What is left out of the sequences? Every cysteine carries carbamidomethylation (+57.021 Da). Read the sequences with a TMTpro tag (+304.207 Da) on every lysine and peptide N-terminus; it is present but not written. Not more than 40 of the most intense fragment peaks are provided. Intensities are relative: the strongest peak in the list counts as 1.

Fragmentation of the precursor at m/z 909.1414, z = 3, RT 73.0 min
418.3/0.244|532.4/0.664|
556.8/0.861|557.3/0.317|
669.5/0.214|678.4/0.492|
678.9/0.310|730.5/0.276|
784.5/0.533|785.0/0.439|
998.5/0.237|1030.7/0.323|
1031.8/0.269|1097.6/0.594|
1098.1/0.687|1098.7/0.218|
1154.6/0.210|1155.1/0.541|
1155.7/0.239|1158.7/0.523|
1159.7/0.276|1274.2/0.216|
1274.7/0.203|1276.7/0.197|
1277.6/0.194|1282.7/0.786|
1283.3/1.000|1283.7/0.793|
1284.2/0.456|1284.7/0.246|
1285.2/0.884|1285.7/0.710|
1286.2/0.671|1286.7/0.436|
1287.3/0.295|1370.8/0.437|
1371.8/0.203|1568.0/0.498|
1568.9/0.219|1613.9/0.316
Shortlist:
* LNPTWNQPDQDTEAGFKR (confidence 90%)
PTMs: only the fixed ones | Monoisotopic mass: 2724.4117 Da | Explained intensity: 43% | Bond coverage: 7 of 17 | Neutral mass: 2724.402 Da | Order not shown by the fragments: P3-T4, W5-N6, P8-D9, Q10-D11, T12-R18
Peak annotations:
418.3/0.244 = b(1)|532.4/0.664 = b(2)|
556.8/0.861 = y(7) 2+|557.3/0.317 = unknown|
669.5/0.214 = y(9)-H2O 2+|678.4/0.492 = y(9) 2+|
678.9/0.310 = unknown|730.5/0.276 = b(4)|
784.5/0.533 = y(11) 2+|785.0/0.439 = unknown|
998.5/0.237 = y(14) 2+|1030.7/0.323 = b(6)|
1031.8/0.269 = b(6) isotope|1097.6/0.594 = y(16) 2+|
1098.1/0.687 = unknown|1098.7/0.218 = unknown|
1154.6/0.210 = y(17) 2+|1155.1/0.541 = unknown|
1155.7/0.239 = unknown|1158.7/0.523 = b(7)|
1159.7/0.276 = b(7) isotope|1274.2/0.216 = unknown|
1274.7/0.203 = unknown|1276.7/0.197 = unknown|
1277.6/0.194 = unknown|1282.7/0.786 = unknown|
1283.3/1.000 = unknown|1283.7/0.793 = unknown|
1284.2/0.456 = unknown|1284.7/0.246 = unknown|
1285.2/0.884 = unknown|1285.7/0.710 = unknown|
1286.2/0.671 = unknown|1286.7/0.436 = unknown|
1287.3/0.295 = unknown|1370.8/0.437 = b(9)|
1371.8/0.203 = b(9) isotope|1568.0/0.498 = y(11)|
1568.9/0.219 = y(11) isotope|1613.9/0.316 = b(11)

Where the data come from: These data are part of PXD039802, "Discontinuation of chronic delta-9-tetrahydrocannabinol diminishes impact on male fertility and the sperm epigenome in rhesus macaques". The sample was sourced from Macaca mulatta. Sample details: run type: fraction series; material: seminal fluid; mixed conditions: pre-THC, moderate THC, heavy THC and post-discontinuation samples plus pooled reference. Proteolysis: trypsin. Acquisition was done on Orbitrap Fusion. The fragment scans are low resolution (about ±0.5 m/z).